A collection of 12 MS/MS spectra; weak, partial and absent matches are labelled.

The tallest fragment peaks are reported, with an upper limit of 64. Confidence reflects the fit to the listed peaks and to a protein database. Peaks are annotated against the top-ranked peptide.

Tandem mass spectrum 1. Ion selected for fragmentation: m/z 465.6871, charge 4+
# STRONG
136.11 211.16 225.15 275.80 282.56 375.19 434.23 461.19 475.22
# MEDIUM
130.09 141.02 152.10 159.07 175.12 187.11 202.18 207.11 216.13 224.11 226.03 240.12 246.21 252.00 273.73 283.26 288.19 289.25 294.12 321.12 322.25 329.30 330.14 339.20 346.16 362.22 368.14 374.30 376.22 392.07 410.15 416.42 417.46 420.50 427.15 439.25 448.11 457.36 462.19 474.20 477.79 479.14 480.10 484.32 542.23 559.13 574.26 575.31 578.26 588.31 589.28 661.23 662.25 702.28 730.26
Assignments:
175.12 → y1
289.25 → y2
346.16 → y3
475.22 → y4
661.23 → y5
225.15 → b2
392.07 → b3
207.11 → b2-18
294.12 → b3-98
216.13 → b4-98^2
273.73 → b5-98^2
339.20 → b6-98^2 or b9-98^3
461.19 → parent-18^4
159.07 → imm(W)
Best match: HSS(+79.97)HDMLSHSWEGNR
Probability correct: 45%
Close rivals: HSSHDMLSHS(+79.97)WEGNR, 20%; HS(+79.97)SHDMLSHSWEGNR, 20%; HSSHDMLS(+79.97)HSWEGNR, 15%
The fragments leave the site open.
Organism: Mus musculus

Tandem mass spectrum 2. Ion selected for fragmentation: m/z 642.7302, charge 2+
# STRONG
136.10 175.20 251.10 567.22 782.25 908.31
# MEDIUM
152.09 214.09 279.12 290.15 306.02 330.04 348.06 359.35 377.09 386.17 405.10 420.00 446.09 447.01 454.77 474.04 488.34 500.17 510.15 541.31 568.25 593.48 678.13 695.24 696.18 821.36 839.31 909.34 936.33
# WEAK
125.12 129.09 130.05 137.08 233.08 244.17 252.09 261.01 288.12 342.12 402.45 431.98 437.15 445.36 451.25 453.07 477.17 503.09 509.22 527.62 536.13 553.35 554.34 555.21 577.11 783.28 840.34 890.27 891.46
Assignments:
175.20 → y1
290.15 → y2
453.07 → y3
510.15 → y4
567.22 → y5
695.24 → y6
782.25 → y7
839.31 → y8
279.12 → b2
446.09 → b3
503.09 → b4
821.36 → y8-18
908.31 → y9-98
261.01 → b2-18
348.06 → b3-98
405.10 → b4-98
251.10 → a2
136.10 → imm(Y)
568.25 → y5 isotope
696.18 → y6 isotope
783.28 → y7 isotope
840.34 → y8 isotope
909.34 → y9-98 isotope
Best match: DYS(+79.97)GSQGGYDR
Probability correct: 99%
Mass error: +0.2 ppm
Organism: Mus musculus

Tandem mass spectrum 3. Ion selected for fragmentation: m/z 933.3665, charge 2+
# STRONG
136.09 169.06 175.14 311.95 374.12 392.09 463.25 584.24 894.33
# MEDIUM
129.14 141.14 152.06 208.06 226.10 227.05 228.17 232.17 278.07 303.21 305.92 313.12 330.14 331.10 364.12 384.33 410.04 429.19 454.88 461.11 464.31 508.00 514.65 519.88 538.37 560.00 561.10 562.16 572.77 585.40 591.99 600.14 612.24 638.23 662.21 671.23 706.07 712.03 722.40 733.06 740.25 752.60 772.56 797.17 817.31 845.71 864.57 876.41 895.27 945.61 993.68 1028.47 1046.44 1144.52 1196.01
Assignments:
175.14 → y1
303.21 → y2
374.12 → y3
584.24 → y5
330.14 → b3
1028.47 → b9
740.25 → y7-98
894.33 → y9-98
226.10 → b2-17
311.95 → b3-18
410.04 → b4-17
585.40 → y5 isotope
Best match: QNSPVT(+79.97)S(+79.97)PGSS(+79.97)PLAQR
Probability correct: 35%
Close rivals: QNSPVT(+79.97)S(+79.97)PGS(+79.97)SPLAQR, 30%; QNS(+79.97)PVTS(+79.97)PGSS(+79.97)PLAQR, 10%; QNS(+79.97)PVTS(+79.97)PGS(+79.97)SPLAQR, 10%
The fragments leave the site open.
Organism: Mus musculus

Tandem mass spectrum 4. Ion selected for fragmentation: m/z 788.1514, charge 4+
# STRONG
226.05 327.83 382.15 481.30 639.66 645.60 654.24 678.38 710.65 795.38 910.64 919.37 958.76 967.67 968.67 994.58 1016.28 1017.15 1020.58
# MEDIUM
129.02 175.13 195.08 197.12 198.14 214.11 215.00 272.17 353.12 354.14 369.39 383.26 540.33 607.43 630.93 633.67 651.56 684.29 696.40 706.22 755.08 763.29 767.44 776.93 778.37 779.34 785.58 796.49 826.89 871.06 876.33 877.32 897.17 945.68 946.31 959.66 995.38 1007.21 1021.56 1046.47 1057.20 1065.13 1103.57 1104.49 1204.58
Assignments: none
Best match: no peptide assigned

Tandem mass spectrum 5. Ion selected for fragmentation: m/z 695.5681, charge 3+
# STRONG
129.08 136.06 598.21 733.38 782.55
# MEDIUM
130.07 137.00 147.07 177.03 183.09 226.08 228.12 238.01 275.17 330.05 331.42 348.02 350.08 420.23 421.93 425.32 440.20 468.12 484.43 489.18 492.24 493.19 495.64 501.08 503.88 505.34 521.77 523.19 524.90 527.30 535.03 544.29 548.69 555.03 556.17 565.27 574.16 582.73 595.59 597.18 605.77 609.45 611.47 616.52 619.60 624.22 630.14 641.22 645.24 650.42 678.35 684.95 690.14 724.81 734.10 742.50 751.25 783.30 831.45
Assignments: none
Best match: unknown

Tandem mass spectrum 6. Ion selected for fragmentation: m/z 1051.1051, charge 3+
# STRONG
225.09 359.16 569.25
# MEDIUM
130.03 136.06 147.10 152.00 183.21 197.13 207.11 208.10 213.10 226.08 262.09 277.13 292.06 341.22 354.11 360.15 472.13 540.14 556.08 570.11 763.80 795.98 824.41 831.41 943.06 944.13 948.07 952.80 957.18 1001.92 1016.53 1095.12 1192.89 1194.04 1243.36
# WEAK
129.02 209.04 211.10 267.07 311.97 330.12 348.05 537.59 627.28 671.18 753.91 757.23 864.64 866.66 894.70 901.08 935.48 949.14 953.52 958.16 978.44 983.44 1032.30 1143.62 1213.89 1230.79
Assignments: none
Best match: unknown

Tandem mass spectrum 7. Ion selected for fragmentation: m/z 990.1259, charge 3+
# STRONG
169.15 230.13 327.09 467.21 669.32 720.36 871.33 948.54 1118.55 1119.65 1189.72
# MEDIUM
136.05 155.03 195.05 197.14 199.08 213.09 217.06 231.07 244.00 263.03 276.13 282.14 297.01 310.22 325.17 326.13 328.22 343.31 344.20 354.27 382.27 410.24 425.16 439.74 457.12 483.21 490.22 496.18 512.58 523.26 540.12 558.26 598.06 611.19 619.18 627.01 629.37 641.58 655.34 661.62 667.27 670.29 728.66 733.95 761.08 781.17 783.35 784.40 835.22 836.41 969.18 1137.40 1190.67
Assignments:
276.13 → y2
490.22 → y4
310.22 → y5^2
720.36 → y6
835.22 → y7
948.54 → y8
1118.55 → y10
1189.72 → y11
230.13 → b2
343.31 → b3
213.09 → b2-17
325.17 → b3-18
483.21 → b5-98
669.32 → b6-98
871.33 → b8-98
783.35 → b14-18^2
1119.65 → y10 isotope
1190.67 → y11 isotope
Best match: TQLAS(+79.97)WSDPTEETGPVAGILDTETLEK
Probability correct: 45%
Close rivals: TQLASWS(+79.97)DPTEETGPVAGILDTETLEK, 35%; TQLASWSDPTEET(+79.97)GPVAGILDTETLEK, 10%; TQLASWSDPT(+79.97)EETGPVAGILDTETLEK, 5%
The fragments leave the site open.
Organism: Mus musculus

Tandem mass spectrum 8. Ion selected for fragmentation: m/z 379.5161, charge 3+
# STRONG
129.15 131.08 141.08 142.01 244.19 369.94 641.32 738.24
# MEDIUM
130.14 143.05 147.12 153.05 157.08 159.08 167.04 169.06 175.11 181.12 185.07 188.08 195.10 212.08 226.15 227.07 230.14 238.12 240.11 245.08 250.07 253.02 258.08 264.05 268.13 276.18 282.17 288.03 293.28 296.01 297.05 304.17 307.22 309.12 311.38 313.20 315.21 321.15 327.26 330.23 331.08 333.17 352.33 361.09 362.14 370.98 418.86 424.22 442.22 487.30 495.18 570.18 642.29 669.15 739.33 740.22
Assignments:
147.12 → y1
244.19 → y2
418.86 → y7^2
230.14 → b3
129.15 → y1-18
313.20 → y3-98
442.22 → y4-98
212.08 → b3-18
226.15 → y2-18 or b6-18^2
369.94 → y7-98^2 or y6^2
Best match: AASAPAKES(+79.97)PK
Probability correct: 95%
Mass error: -0.9 ppm
Organism: Mus musculus

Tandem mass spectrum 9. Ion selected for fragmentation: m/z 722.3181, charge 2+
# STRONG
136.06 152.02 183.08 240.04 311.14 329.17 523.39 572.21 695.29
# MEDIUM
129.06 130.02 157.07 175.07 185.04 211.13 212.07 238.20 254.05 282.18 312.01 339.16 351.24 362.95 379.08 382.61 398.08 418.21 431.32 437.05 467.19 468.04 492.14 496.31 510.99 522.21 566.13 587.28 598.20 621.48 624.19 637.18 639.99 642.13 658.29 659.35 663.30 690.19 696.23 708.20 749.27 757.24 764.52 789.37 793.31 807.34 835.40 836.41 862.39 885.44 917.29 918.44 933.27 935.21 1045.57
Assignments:
329.17 → y3
496.31 → y4
793.31 → y7
621.48 → y11^2
835.40 → b8
157.07 → y1-18
311.14 → y3-18
398.08 → y4-98
598.20 → y6-98
695.29 → y7-98
862.39 → y8-98
933.27 → y9-98
185.04 → b2-18
282.18 → b3-18
175.07 → y1 or a2
836.41 → b8 isotope
Best match: TTPLAS(+79.97)PSLS(+79.97)PGR
Probability correct: 98%
Mass error: +0.6 ppm
Organism: Mus musculus

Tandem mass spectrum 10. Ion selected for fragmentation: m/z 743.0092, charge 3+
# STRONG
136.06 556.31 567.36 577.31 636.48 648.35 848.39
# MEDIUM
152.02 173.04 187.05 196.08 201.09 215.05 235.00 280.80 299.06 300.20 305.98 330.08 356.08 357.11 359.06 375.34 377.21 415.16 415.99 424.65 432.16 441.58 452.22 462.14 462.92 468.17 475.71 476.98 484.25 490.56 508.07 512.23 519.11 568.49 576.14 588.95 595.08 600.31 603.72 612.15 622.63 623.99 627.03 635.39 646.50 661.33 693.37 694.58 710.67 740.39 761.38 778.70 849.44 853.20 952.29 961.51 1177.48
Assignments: none
Best match: no reliable match

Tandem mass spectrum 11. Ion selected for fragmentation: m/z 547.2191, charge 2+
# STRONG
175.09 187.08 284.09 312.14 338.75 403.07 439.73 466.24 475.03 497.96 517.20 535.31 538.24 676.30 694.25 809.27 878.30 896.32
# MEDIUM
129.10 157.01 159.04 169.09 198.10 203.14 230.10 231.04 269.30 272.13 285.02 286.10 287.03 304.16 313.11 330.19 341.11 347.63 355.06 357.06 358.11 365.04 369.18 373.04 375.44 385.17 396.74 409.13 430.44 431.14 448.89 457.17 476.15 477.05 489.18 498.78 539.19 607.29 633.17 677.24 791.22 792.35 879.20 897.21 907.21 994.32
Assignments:
175.09 → y1
312.14 → y2
396.74 → y6^2
907.21 → y7
994.32 → y8
187.08 → b2
157.01 → y1-18
607.29 → y5-98
304.16 → y5-98^2
694.25 → y6-98
809.27 → y7-98
896.32 → y8-98
448.89 → y8-98^2
169.09 → b2-18
284.09 → b3-18
159.04 → a2
897.21 → y8-98 isotope
Best match: VSDSS(+79.97)PEHR
Probability correct: 95%
Mass error: -0.1 ppm
Organism: Mus musculus

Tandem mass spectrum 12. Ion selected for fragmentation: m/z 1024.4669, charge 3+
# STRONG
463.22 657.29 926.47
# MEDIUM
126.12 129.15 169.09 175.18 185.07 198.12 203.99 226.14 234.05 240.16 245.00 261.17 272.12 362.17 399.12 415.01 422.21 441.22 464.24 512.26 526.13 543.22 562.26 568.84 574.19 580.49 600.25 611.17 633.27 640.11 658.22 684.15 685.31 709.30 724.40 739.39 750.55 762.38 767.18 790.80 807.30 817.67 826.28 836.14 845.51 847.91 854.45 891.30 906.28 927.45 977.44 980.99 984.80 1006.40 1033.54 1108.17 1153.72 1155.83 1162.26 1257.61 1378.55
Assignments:
203.99 → y2
261.17 → y3
362.17 → y4
463.22 → y5
562.26 → y6
633.27 → y7
762.38 → y8
891.30 → y9
1006.40 → y10
1378.55 → y13
574.19 → b5
568.84 → b10^2
790.80 → b15^2
226.14 → b2-18
657.29 → b6-98
684.15 → b14-98^2
464.24 → y5 isotope
658.22 → b6-98 isotope
Best match: KDSENT(+79.97)PVKGGTVADLDEQDEEAVTTGGK with an M+1 precursor
Probability correct: 65%
Close rivals: KDSENTPVKGGT(+79.97)VADLDEQDEEAVTTGGK with an M+1 precursor, 25%
The fragments leave the site open.
Organism: Mus musculus

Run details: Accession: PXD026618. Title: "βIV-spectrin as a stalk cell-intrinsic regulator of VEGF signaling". Sample organism: Mus musculus. Which instrument? Orbitrap Fusion Lumos. Fragments were measured at unit resolution, so match them within 0.5 m/z.